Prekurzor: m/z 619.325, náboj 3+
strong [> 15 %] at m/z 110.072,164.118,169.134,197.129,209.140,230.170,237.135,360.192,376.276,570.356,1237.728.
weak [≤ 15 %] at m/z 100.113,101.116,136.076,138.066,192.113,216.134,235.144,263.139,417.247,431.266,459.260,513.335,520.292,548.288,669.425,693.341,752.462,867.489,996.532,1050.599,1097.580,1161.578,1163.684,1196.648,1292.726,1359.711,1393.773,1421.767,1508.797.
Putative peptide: HVPVYVTEDM[Oxidation]VGHK[TMT6plex] 90%
Modifications: oxidation on M10 and a TMT 6/10/11-plex tag on K14
Elemental formula: C80[13C]4H131N20[15N]O24S
Calculated mass: 1854.9501 Da
Bond coverage: 6 of 13
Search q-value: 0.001
Species: Staphylococcus aureus
Measured neutral mass: 1854.953 Da
Stretches of unproven order: H1-V2, P3-V6, T7-M10
Peak labels: 110.072 (immonium H); 136.076 (immonium Y); 169.134 (internal-VP-CO); 197.129 (internal-VP); 209.140 (a2); 230.170 (cleaved tag); 235.144 (internal-VY-CO); 237.135 (b2); 263.139 (internal-VY); 360.192 (internal-PVY); 376.276 (y1); 459.260 (internal-VPVY); 513.335 (y2); 570.356 (y3); 669.425 (y4); 752.462 (y5-CH4SO); 867.489 (y6-CH4SO); 996.532 (y7-CH4SO); 1097.580 (y8-CH4SO); 1161.578 (y8); 1196.648 (y9-CH4SO); 1359.711 (y10-CH4SO)

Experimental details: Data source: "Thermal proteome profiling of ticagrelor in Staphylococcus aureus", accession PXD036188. Sample from Staphylococcus aureus. Two-dimensional thermal proteome profiling (temperature and ticagrelor concentration) was used to find proteins whose stability or abundance changes when Staphylococcus aureus lysate or live cells are exposed to the antiplatelet drug ticagrelor. This was part of a study of drug combinations in Gram-positive bacteria, where ticagrelor synergised with cationic antibiotics. Conditions of this sample: tmt mix: ticagrelor doses and temperatures (2D thermal proteome profiling). Peptides were generated by digestion with trypsin. Mass spectrometer used: Q Exactive.